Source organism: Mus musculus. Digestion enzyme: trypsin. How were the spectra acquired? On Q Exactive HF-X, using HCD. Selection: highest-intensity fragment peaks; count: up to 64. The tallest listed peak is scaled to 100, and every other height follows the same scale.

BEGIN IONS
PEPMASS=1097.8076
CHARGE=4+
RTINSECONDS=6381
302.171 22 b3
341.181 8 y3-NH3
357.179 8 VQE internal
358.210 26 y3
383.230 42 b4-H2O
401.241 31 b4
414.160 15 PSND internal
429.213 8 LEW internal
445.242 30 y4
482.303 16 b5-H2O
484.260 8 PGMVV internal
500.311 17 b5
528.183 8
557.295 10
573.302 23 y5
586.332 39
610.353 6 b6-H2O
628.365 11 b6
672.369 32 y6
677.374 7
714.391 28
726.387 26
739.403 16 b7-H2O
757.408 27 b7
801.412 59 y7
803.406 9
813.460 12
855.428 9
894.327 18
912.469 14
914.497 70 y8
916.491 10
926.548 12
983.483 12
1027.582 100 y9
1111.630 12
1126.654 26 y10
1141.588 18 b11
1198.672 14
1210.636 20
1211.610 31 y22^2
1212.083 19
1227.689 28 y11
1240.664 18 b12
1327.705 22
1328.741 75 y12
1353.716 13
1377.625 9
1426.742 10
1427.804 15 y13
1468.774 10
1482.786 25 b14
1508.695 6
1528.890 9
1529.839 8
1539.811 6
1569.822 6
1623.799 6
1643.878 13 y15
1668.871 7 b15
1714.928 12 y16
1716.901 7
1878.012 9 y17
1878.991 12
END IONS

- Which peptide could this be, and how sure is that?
    SITVVQEPGMVVLEWLANPSNDMYADTVTTVILEVQSNPK [very strong, 99%]